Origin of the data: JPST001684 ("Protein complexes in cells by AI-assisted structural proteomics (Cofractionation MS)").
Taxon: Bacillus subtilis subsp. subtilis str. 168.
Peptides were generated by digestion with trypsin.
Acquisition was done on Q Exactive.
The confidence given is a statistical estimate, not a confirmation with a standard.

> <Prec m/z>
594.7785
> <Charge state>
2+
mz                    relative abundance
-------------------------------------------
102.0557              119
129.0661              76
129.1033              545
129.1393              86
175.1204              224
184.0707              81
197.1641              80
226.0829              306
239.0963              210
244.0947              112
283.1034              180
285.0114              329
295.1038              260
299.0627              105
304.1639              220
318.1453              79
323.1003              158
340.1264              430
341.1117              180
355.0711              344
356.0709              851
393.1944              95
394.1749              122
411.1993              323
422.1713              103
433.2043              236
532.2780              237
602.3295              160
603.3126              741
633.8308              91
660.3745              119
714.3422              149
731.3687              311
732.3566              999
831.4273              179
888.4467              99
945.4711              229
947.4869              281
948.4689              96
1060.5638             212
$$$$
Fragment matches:
y1 +R: 175.1204
y2 +Q(+0.98): 304.1639
y3 +E: 433.2043
y4 +V: 532.2780
y5 +A: 603.3126
y6 +E: 732.3566
y7 +V: 831.4273
y8 +G: 888.4467
y9 +G: 945.4711
b2 +EN: 244.0947
y6-H2O: 714.3422
b2-H2O: 226.0829
b3-H2O: 283.1034
b4-H2O: 340.1264
b4-NH3: 341.1117
a1: 102.0557
Best match: ENGGVEAVEQ(+0.98)R
Confidence: 99%
Modified residues: deamidation on Q10
Chemical formula: C47H77N15O21
Mass error: +0.5 ppm
Matched intensity: 48%
Bond coverage: 9 of 10
Source protein: Phosphoserine aminotransferase (serC, P80862)
Location: 254-264
Taxon: Bacillus subtilis
Measured neutral mass: 1187.542 Da